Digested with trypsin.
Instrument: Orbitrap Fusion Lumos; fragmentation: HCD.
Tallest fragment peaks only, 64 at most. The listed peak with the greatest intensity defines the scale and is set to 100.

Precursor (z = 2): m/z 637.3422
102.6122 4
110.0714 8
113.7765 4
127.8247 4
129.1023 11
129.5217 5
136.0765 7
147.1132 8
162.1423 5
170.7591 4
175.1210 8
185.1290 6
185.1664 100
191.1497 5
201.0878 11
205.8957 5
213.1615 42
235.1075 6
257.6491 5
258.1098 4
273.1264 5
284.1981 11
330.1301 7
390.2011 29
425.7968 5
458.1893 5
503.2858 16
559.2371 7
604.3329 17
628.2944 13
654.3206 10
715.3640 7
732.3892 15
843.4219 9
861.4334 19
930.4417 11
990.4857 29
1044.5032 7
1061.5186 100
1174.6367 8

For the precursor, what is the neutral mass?
1272.670 Da, obtained as 2 × (m/z − 1.00728).

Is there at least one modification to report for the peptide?
No, none.

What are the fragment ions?
129.10: y(1)-18
147.11: y(1)
185.13: int IA
185.17: a(2)
201.09: int AE
213.16: b(2)
258.11: int EQ
284.20: b(3)
330.13: int AEE
390.20: y(3)
458.19: int AEEQ
503.29: y(4)
604.33: y(5)
715.36: y(6)-17
732.39: y(6)
843.42: y(7)-18
861.43: y(7)
990.49: y(8)
1044.50: y(9)-17
1061.52: y(9)

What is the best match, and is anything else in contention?
VIAEEQTINEK - 99%